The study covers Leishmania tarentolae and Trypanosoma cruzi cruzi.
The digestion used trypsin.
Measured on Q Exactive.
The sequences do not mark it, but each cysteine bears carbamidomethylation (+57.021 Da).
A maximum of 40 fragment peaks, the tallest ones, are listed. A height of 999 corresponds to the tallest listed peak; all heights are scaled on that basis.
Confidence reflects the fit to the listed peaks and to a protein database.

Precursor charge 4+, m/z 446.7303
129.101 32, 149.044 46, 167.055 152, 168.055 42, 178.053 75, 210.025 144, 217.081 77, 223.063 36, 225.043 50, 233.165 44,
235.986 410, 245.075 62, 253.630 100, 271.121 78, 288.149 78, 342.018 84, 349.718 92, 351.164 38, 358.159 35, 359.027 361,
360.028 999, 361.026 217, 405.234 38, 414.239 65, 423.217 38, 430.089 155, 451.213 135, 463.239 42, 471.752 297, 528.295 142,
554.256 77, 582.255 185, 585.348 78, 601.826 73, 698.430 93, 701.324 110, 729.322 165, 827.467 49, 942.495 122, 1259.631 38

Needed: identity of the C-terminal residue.
It is lysine (K).

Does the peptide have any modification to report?
No modifications to list.

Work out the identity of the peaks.
129.10 y1-H2O; 271.12 b2-NH3; 288.15 b2; 349.72 y6^2+; 358.16 internal IDE; 405.23 y7-H2O^2+; 414.24 y7^2+; 423.22 a3; 451.21 b3; 463.24 y8-NH3^2+; 471.75 y8^2+; 528.30 y9^2+; 554.26 a4; 582.26 b4; 585.35 y5; 601.83 y10^2+; 698.43 y6; 701.32 a5; 729.32 b5; 827.47 y7; 942.50 y8

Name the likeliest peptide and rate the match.
#1 MRYMFIDELQRGPK (high, 99%)

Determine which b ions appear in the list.
b2, b3, b4 and b5.